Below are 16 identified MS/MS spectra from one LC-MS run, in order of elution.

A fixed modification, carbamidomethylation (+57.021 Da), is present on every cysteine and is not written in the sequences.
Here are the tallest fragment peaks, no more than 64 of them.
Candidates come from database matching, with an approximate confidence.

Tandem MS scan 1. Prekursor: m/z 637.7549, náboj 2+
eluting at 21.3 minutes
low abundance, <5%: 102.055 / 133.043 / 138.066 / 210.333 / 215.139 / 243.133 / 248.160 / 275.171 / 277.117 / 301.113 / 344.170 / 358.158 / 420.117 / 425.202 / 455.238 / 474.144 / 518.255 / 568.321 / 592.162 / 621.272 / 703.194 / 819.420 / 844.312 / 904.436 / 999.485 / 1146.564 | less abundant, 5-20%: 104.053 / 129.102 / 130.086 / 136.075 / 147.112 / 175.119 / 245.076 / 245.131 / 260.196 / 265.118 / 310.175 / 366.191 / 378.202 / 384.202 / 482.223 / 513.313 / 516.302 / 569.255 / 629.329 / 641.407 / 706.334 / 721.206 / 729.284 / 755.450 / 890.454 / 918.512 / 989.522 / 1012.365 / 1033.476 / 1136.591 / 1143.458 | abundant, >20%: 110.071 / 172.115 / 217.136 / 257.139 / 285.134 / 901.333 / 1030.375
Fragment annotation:
a2: 217.136
y9: 1030.375
y5++: 285.134
y8: 901.333
y1-H2O: 129.102
b2: 245.131
imm M: 104.053
y2: 310.175
y9-H2O: 1012.365
y1: 147.112
y6: 729.284
y5: 569.255
y4: 482.223
imm Y: 136.075
y10: 1143.458
y1-NH3: 130.086
y7: 844.312
internal-IE-CO: 215.139
internal-GDCS: 420.117
imm E: 102.055
imm C(cam): 133.043
internal-IE: 243.133
y3: 425.202
Proposed peptides:
  MIEGDCSGDYK, high
Intensity explained: 55%
Probably co-isolated: HFVALSTNEQK [z=2] - y2 275.171, b3 384.202, b4 455.238, y4 518.255, b5 568.321, y6 706.334, y7 819.420, y8 890.454, y9 989.522, b9 999.485, y10 1136.591

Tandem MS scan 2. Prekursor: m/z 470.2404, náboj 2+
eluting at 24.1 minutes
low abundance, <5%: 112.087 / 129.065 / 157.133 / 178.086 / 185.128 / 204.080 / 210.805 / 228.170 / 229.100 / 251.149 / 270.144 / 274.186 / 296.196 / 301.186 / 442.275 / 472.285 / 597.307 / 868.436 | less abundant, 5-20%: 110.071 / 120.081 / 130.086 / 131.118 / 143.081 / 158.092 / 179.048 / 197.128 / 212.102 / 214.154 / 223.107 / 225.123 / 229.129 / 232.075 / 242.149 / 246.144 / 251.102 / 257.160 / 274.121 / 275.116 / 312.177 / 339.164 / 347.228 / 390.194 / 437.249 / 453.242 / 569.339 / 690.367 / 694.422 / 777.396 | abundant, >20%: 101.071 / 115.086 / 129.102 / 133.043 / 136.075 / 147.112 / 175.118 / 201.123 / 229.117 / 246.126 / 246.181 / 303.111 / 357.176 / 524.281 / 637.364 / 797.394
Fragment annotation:
y4: 524.281
y5: 637.364
imm C(cam): 133.043
internal-IS: 201.123
y6: 797.394
y1: 175.118
imm Y: 136.075
internal-CI-CO: 246.126
a2: 115.086
b3: 303.111
b2: 143.081
y1-NH3: 158.092
y3: 437.249
internal-SY-CO: 223.107
y2-NH3: 257.160
internal-SY: 251.102
internal-AC: 232.075
internal-CI: 274.121
a3: 275.116
y6-H2O++: 390.194
y2: 274.186
imm R-NH3: 112.087
y7: 868.436
internal-AC-CO: 204.080
Proposed peptides:
  AACISYVR, high
Intensity explained: 58%

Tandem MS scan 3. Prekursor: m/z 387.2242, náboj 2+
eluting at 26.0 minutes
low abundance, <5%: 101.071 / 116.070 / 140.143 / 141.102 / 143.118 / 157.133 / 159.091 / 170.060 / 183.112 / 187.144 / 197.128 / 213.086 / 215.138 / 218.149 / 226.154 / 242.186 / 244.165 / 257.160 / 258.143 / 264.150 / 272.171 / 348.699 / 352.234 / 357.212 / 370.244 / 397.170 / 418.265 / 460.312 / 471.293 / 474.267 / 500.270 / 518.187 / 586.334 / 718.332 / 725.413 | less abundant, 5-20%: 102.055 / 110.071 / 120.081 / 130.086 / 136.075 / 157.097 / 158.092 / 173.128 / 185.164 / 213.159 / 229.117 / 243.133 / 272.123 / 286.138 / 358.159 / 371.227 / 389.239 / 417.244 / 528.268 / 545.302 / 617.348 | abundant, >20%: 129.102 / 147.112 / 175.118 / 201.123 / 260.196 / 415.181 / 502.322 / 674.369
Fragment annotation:
y6: 674.369
a2: 129.102
y2: 260.196
internal-GDIE: 415.181
y1: 147.112
internal-DI-CO: 201.123
y4: 502.322
y5: 617.348
b2: 157.097
y1-NH3: 130.086
internal-GDI: 286.138
y3-H2O: 371.227
internal-IE: 243.133
internal-DIE: 358.159
y3: 389.239
internal-DI: 229.117
b3: 272.123
imm E: 102.055
internal-IE-CO: 215.138
y2-H2O: 242.186
Proposed peptides:
  VGDIEIK, high
Intensity explained: 65%

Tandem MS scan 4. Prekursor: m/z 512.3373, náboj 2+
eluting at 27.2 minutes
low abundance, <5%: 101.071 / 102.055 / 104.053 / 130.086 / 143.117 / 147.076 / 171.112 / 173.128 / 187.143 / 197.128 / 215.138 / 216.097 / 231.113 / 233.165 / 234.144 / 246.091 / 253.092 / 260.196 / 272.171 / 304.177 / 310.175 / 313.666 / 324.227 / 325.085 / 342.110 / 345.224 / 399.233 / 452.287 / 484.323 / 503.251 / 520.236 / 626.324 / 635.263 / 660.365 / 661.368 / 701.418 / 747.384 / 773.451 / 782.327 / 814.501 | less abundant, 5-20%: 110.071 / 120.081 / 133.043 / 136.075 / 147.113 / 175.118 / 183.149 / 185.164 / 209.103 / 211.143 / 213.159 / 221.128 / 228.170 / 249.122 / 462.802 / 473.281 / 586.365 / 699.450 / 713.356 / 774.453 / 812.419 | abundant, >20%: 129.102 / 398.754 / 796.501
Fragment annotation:
y7: 796.501
y7++: 398.754
y5: 586.365
y6: 699.450
b2-NH3: 211.143
y1: 175.118
b2: 228.170
y4: 473.281
y8++: 462.802
imm Q: 101.071
internal-PLLQ: 452.287
internal-PLL: 324.227
y3: 345.224
Proposed peptides:
  VKPLLQVAR, high
Intensity explained: 39%

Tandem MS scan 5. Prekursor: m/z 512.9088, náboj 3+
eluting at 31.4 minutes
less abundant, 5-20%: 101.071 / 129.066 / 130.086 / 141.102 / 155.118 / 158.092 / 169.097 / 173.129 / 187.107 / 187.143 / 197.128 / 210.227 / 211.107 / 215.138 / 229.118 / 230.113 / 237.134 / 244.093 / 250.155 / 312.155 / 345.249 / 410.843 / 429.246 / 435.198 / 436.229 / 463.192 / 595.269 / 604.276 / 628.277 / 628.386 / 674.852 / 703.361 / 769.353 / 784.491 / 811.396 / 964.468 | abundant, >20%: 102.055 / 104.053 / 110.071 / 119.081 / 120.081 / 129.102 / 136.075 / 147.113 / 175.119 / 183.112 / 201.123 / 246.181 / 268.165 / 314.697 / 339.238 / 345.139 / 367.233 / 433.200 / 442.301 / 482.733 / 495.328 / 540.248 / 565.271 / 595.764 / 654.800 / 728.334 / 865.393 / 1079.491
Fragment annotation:
y5: 728.334
a2: 201.123
y6++: 433.200
imm Y: 136.075
y6: 865.393
imm H: 110.071
y9-NH3++: 595.764
internal-TQD: 345.139
y4: 565.271
y8++: 540.248
y8: 1079.491
y1: 175.119
y10++: 654.800
imm F: 120.081
a1: 102.055
y7++: 482.733
internal-TQ: 230.113
imm Q: 101.071
y9-H2O++: 595.269
b2-H2O: 211.107
y3: 436.229
internal-VH: 237.134
b3-H2O: 312.155
y9++: 604.276
y7: 964.468
internal-QD: 244.093
b2: 229.118
y1-NH3: 158.092
Proposed peptides:
  EVTQDVHYENFR, high
Intensity explained: 52%

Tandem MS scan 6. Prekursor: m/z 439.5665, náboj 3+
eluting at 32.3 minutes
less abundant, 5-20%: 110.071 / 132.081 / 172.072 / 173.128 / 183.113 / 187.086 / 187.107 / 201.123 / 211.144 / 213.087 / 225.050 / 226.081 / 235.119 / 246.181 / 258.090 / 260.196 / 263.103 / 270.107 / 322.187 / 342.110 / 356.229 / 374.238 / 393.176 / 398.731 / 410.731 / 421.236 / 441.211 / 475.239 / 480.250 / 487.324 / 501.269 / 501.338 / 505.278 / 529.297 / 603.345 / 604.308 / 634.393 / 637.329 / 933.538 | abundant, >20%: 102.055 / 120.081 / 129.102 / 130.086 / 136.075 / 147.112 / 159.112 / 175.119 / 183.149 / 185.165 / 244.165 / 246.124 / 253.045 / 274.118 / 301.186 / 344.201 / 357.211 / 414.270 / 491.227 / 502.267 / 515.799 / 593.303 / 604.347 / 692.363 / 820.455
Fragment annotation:
y1-H2O: 129.102
imm Y: 136.075
y6: 692.363
y9++: 515.799
y1: 147.112
y7: 820.455
y4: 414.270
y9+++: 344.201
y3: 301.186
y1-NH3: 130.086
y2: 244.165
internal-GDP: 270.107
y8: 933.538
y5: 529.297
b2: 172.072
y7++: 410.731
Proposed peptides:
  NGDPIKYDLGPK, high
Intensity explained: 38%

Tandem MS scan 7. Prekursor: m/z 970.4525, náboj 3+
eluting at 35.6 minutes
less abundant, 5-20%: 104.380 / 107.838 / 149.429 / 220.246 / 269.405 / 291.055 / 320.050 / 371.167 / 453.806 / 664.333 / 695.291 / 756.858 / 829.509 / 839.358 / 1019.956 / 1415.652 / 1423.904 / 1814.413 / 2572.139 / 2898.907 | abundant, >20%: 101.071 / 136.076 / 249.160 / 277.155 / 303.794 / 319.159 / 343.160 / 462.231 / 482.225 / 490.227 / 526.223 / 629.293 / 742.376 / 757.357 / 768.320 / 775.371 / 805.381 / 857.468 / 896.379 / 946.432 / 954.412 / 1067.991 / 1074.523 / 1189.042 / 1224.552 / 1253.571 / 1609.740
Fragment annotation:
y14++: 805.381
y21++: 1067.991
y14: 1609.740
a2: 249.160
imm Q: 101.071
imm Y: 136.076
b8-H2O: 757.357
y8: 946.432
y9: 1074.523
b7-H2O: 629.293
y24++: 1189.042
b2: 277.155
b8: 775.371
b4: 462.231
y25++: 1224.552
internal-PPPEDK: 664.333
y13++: 756.858
y12: 1415.652
Proposed peptides:
  LYQGAGGQPGGEGGAPPPEDKPTEDKDEL, fairly high
Intensity explained: 54%

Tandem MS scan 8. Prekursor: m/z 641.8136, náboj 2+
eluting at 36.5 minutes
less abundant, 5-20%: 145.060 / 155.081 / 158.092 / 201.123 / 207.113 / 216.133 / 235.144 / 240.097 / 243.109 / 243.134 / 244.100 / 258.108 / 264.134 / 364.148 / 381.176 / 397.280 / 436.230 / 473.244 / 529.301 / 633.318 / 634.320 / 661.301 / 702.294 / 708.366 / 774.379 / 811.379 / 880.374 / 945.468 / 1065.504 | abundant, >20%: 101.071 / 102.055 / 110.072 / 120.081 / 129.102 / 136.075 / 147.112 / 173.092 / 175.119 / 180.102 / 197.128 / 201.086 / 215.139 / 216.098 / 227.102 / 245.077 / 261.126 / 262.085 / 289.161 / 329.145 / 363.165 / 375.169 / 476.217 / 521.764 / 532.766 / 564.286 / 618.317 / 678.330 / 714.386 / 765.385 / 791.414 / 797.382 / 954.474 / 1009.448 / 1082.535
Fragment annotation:
y6: 791.414
y5: 678.330
y7: 954.474
imm Y: 136.075
imm Q: 101.071
y1: 175.119
a2: 173.092
imm F: 120.081
b3: 329.145
b2: 201.086
y8: 1082.535
imm E: 102.055
y2: 289.161
y4: 564.286
y8-NH3: 1065.504
y3: 436.230
y5-NH3: 661.301
y1-NH3: 158.092
y6-NH3: 774.379
Proposed peptides:
  AEQYLNQFNR, high
Intensity explained: 42%

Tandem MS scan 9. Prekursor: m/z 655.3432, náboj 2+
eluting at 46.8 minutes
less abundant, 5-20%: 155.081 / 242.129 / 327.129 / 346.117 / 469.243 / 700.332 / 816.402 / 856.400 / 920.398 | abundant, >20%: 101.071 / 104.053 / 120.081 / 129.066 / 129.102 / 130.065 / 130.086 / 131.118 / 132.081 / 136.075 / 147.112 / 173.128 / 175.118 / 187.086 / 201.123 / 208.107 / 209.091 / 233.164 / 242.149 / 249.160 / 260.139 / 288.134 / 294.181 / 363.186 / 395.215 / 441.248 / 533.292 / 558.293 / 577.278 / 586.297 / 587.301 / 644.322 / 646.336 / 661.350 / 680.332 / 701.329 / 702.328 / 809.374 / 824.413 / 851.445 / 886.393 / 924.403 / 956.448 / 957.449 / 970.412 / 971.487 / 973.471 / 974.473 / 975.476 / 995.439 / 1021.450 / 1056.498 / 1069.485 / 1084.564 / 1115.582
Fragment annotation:
precursor-H2O++: 646.336
imm F: 120.081
y7: 824.413
imm Y: 136.075
y1: 147.112
y1-H2O: 129.102
y3: 363.186
a1: 101.071
b2-H2O: 208.107
y5: 533.292
y6: 661.350
y1-NH3: 130.086
y8: 971.487
y9: 1084.564
b2-NH3: 209.091
y6-NH3: 644.322
b4-NH3: 469.243
b7-H2O: 816.402
Proposed peptides:
  QPLFYQGISEK, high
Intensity explained: 37%
Probably co-isolated: LSIADEYDQVR [z=2] - y1 175.118, b2 201.123, y5 680.332, y6 809.374, y7 924.403, y8 995.439

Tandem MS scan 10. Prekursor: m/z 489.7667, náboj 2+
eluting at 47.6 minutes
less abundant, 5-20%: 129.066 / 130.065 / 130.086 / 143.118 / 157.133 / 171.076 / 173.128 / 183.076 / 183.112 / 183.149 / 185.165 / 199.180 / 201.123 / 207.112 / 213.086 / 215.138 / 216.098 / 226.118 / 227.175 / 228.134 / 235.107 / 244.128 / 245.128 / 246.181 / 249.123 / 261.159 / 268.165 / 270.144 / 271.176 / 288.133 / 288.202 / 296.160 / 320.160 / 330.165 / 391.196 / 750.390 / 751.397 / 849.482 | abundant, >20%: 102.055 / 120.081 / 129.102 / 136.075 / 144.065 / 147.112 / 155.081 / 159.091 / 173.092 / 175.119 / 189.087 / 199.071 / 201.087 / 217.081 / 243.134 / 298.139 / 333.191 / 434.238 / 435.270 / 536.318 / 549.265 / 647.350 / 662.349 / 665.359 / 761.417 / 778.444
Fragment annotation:
y4: 536.318
y5: 665.359
imm F: 120.081
y1: 175.119
y6: 778.444
a2: 173.092
y5-H2O: 647.350
y3: 435.270
y6-NH3: 761.417
a1: 102.055
b2: 201.087
internal-LE: 243.134
internal-LE-CO: 215.138
y2: 288.202
b2-H2O: 183.076
b3-H2O: 296.160
y7: 849.482
y2-NH3: 271.176
internal-FI: 261.159
internal-TF: 249.123
Proposed peptides:
  EALETFIR, high
Intensity explained: 46%

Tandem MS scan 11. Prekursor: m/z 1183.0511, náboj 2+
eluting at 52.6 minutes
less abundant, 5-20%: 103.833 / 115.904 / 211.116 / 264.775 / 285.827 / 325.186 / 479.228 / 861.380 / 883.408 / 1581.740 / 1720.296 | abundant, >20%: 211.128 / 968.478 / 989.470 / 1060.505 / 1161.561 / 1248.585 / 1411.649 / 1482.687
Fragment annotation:
y10: 989.470
y15: 1482.687
y14: 1411.649
y11: 1060.505
y13: 1248.585
y12: 1161.561
y16: 1581.740
b9: 883.408
y4: 479.228
internal-PVQ: 325.186
Proposed peptides:
  ASEDGPVQVAYSTAPGEGGIMSNK, fairly high
Intensity explained: 66%

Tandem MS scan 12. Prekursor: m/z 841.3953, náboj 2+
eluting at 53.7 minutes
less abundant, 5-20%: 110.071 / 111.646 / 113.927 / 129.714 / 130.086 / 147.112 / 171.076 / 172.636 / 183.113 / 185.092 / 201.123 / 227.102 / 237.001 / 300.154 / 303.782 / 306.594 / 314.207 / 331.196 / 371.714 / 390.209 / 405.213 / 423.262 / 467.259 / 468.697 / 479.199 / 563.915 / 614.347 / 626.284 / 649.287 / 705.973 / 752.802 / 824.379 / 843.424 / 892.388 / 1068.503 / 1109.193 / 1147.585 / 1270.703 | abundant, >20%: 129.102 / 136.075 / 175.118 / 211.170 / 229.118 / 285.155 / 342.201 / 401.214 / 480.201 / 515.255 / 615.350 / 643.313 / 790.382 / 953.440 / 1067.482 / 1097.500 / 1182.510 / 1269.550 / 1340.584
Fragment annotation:
y10: 1269.550
y11: 1340.584
y6: 790.382
y3: 401.214
y1: 175.118
y8: 1067.482
y4: 515.255
b3: 342.201
b2: 229.118
y9: 1182.510
y7: 953.440
y5: 643.313
imm Y: 136.075
internal-PE: 227.102
a2: 201.123
internal-DIA: 300.154
a3: 314.207
b8: 892.388
y5-NH3: 626.284
Proposed peptides:
  LDIASDNYFQNPER, high
Intensity explained: 55%

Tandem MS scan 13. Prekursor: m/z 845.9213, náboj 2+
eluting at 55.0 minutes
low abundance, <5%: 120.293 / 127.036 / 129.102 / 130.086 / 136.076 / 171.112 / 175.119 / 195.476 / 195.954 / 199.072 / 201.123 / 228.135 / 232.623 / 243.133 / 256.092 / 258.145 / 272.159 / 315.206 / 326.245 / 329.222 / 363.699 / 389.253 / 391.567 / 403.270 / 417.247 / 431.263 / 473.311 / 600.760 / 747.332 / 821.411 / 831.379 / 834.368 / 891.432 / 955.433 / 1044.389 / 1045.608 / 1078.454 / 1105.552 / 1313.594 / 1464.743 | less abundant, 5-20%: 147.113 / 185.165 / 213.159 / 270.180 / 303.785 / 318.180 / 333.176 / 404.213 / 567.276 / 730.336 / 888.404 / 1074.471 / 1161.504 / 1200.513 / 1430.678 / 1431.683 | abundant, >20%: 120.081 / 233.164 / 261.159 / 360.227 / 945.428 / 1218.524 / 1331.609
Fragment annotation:
b2: 261.159
a2: 233.164
y12: 1218.524
b3: 360.227
imm F: 120.081
y13: 1331.609
y9: 945.428
internal-IV-CO: 185.165
y5: 567.276
y4: 404.213
y11: 1161.504
y14 M+1: 1431.683
y14: 1430.678
y10: 1074.471
internal-IV: 213.159
y8: 888.404
y3: 333.176
y6: 730.336
y1: 147.113
y12-H2O: 1200.513
internal-VLG: 270.180
y7: 831.379
imm Y: 136.076
y1-NH3: 130.086
b4: 473.311
y13-H2O: 1313.594
y1-H2O: 129.102
internal-LG: 171.112
y2-H2O: 258.145
internal-IVL: 326.245
y12-H2O++: 600.760
Proposed peptides:
  FIVLGSEGGTYYAGEK, high
Intensity explained: 85%

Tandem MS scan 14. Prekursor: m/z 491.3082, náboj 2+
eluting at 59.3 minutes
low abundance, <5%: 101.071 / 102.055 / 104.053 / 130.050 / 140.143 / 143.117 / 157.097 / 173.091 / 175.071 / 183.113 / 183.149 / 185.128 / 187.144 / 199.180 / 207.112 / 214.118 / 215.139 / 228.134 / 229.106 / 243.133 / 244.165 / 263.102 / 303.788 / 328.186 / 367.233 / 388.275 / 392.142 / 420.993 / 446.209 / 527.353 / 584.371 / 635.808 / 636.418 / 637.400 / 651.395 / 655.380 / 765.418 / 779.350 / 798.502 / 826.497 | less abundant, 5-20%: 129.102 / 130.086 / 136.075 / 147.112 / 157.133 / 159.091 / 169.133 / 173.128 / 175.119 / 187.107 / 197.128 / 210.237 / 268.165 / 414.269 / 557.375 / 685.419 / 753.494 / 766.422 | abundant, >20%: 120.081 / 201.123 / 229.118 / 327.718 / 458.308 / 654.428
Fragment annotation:
y6: 654.428
a2: 201.123
b2: 229.118
y6++: 327.718
y4: 458.308
internal-VP-CO: 169.133
y7: 753.494
y1: 175.119
y5: 557.375
internal-VP: 197.128
internal-PVA: 268.165
internal-VPVA: 367.233
y6-NH3: 637.400
b3: 328.186
Proposed peptides:
  DIVPVAVLR, high
Intensity explained: 59%

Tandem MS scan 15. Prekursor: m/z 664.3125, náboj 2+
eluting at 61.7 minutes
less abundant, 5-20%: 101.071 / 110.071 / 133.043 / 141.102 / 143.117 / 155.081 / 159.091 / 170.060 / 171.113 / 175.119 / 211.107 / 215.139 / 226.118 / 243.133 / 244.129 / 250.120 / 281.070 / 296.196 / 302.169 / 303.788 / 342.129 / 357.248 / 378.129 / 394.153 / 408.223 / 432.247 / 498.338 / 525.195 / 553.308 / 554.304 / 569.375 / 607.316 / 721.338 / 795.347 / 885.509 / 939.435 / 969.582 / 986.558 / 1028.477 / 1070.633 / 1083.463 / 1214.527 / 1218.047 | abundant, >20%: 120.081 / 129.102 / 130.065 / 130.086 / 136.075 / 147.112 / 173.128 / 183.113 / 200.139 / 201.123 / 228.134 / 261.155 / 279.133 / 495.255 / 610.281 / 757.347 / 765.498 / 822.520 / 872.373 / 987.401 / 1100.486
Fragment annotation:
b2: 228.134
y8: 987.401
imm F: 120.081
y1-H2O: 129.102
y1: 147.112
a2: 200.139
y9: 1100.486
y4: 495.255
y5: 610.281
y7: 872.373
y1-NH3: 130.086
y2: 261.155
y6: 757.347
b2-NH3: 211.107
y10: 1214.527
y2-NH3: 244.129
internal-DDF: 378.129
y3: 408.223
y9-NH3: 1083.463
Proposed peptides:
  INLDDFDSFNK, high
Intensity explained: 42%

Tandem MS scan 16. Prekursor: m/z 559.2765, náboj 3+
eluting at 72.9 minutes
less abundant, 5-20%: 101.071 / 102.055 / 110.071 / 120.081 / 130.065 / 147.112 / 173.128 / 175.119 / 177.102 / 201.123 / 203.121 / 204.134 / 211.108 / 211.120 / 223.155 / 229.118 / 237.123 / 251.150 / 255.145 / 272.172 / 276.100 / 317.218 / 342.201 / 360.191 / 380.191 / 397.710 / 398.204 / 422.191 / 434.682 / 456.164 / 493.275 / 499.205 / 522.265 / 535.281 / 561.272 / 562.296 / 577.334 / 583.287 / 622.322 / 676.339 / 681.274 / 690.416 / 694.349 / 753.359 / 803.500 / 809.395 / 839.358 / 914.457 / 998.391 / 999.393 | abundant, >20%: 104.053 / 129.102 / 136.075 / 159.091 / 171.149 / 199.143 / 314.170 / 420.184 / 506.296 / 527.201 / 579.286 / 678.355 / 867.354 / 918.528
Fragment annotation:
imm M: 104.053
y1-H2O: 129.102
y7: 753.359
y2: 204.134
y6: 622.322
y1: 147.112
imm H: 110.071
b4: 493.275
b2: 251.150
y3: 317.218
imm Q: 101.071
b7++: 398.204
b3: 380.191
b5-H2O: 562.296
b6: 694.349
b6-H2O: 676.339
a2: 223.155
imm E: 102.055
Proposed peptides:
  HLELSNTQMSSMIGK, high
Intensity explained: 24%

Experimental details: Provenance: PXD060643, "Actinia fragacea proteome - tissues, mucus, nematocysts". Organism(s): Actinia fragacea. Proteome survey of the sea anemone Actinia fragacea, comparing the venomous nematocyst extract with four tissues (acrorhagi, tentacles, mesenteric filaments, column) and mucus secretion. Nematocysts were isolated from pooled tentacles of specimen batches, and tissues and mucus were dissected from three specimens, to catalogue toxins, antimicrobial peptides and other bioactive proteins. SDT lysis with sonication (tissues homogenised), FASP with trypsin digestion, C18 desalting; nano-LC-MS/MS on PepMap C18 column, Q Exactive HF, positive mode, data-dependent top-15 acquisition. Recorded for this sample: material: nematocysts; extract: SDT buffer protein extract, trypsin digest. Digested with trypsin. Spectrometer: Q Exactive HF.